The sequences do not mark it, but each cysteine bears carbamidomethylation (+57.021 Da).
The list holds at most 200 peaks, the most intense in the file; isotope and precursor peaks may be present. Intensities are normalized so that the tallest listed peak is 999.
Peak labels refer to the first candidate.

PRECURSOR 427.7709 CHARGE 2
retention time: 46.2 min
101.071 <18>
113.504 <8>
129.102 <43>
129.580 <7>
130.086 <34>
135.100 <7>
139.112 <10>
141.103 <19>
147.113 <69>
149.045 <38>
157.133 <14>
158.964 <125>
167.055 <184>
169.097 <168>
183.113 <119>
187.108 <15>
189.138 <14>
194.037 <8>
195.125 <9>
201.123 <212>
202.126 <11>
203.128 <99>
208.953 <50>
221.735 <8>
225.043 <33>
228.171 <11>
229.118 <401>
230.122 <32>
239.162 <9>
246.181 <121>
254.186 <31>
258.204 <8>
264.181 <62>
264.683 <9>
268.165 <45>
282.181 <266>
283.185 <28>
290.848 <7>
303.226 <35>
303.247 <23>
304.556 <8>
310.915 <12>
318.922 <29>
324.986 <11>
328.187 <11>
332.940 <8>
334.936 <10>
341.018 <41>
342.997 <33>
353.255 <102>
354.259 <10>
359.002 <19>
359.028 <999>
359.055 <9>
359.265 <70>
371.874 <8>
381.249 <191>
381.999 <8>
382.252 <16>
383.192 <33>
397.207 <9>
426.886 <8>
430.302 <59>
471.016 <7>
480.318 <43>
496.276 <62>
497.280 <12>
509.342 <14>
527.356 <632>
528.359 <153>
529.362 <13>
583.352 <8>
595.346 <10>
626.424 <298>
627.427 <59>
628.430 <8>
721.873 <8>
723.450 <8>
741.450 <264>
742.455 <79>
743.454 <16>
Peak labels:
129.102: y1-18
130.086: y1-17
141.103: internal PA-28
147.113: y1
169.097: internal PA
201.123: a2
202.126: a2 isotope
228.171: y2-18
229.118: b2
230.122: b2 isotope
246.181: y2
264.181: y5(2+)
264.683: y5(2+) isotope
268.165: internal VPA
282.181: internal PAI
283.185: internal PAI isotope
328.187: b3
359.265: y3
381.249: internal VPAI
382.252: internal VPAI isotope
383.192: internal DVPA
430.302: y4
496.276: b5
497.280: b5 isotope
527.356: y5
528.359: y5 isotope
529.362: y5 2nd isotope
626.424: y6
627.427: y6 isotope
628.430: y6 2nd isotope
741.450: y7
742.455: y7 isotope
743.454: y7 2nd isotope
Peptide: LDVPAIVK
Match confidence: 99%
Modified residues: none
Elemental formula: C40H71N9O11
Calculated mass: 853.5273 Da
Matched intensity: 60%
Backbone bonds with an ion: 7 of 7
From protein: Small ribosomal subunit protein bS16 (rpsP, P74410)
Protein positions: 48-55
Precursor neutral mass: 853.527 Da
Order not fixed by the main ion series: none

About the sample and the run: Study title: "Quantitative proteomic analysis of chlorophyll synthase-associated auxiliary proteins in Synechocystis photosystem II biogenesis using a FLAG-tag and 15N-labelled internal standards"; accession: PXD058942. The material is from Synechocystis sp. PCC 6803. Experimental condition: strain: FLAG-ChlG/ΔchlG/ΔhliC; genotype: FLAG-tagged ChlG, chlG deletion, hliC knockout; material: thylakoid membranes; treatment: high light (300 µmol photons m-2 s-1); time: 2 h high light; medium: BG11; extract: anti-FLAG pulldown of FLAG-ChlG complexes. Digestion of the proteins employed trypsin. Which instrument? Q Exactive HF.